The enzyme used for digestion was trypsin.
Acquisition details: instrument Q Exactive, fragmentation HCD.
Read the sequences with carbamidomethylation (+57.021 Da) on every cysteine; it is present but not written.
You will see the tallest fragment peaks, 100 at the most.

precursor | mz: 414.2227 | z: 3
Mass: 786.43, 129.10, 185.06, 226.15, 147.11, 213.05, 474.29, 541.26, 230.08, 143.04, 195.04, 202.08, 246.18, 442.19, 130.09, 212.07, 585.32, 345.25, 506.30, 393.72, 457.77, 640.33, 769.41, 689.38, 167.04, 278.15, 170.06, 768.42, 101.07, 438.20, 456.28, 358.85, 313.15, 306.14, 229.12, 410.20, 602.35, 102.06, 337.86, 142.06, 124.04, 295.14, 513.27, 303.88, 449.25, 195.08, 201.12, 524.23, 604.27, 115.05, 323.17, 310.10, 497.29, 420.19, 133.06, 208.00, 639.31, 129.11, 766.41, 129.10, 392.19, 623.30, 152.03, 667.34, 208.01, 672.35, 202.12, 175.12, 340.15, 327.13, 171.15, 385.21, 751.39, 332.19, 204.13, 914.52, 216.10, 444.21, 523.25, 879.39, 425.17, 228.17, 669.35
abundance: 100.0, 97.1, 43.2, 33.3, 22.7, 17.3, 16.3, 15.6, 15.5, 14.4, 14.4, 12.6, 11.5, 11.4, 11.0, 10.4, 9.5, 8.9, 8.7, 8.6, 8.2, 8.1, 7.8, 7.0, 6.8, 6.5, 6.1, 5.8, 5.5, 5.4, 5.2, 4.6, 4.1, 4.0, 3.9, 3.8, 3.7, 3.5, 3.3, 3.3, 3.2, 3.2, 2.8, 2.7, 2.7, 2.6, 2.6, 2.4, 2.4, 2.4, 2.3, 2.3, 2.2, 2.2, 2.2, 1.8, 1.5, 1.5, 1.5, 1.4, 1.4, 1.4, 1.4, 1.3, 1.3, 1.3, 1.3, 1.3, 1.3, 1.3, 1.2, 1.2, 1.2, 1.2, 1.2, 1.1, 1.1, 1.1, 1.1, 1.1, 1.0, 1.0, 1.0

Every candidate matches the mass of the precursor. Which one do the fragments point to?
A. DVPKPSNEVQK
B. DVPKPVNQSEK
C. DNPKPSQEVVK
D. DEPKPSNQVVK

C, DNPKPSQEVVK. Match counts for b and y ions: 1 for A, 1 for B, 14 for C and 3 for D.

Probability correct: 99%
Annotation: imm(Q) at 101.07, imm(E) at 102.06, y1-H2O at 129.10, y1-NH3 at 130.09, y1 at 147.11, int(EV-CO) at 201.12, a2 at 202.08, b2-H2O at 212.07, b2-NH3 at 213.05, int(SQ) at 216.10, int(PK) at 226.15, y2-H2O at 228.17, int(EV) at 229.12, b2 at 230.08, y2 at 246.18, int(PSQ-H2O) at 295.14, b3-NH3 at 310.10, int(PSQ) at 313.15, b3 at 327.13, y9+++ at 337.86, y3 at 345.25, y7-NH3++ at 385.21, y7++ at 393.72, b4-NH3 at 438.20, int(PSQE) at 442.19, int(SQEV) at 444.21, y8-NH3++ at 449.25, y4-H2O at 456.28, y8++ at 457.77, y4 at 474.29, y9-H2O++ at 497.29, y9++ at 506.30, int(PSQEV) at 541.26, y5-NH3 at 585.32, y5 at 602.35, b6 at 639.31, int(PSQEVV) at 640.33, int(PKPSQE) at 667.34, y6-NH3 at 672.35, y6 at 689.38, y7-H2O at 768.42, y7-NH3 at 769.41, y7 at 786.43, b8-NH3 at 879.39, y8 at 914.52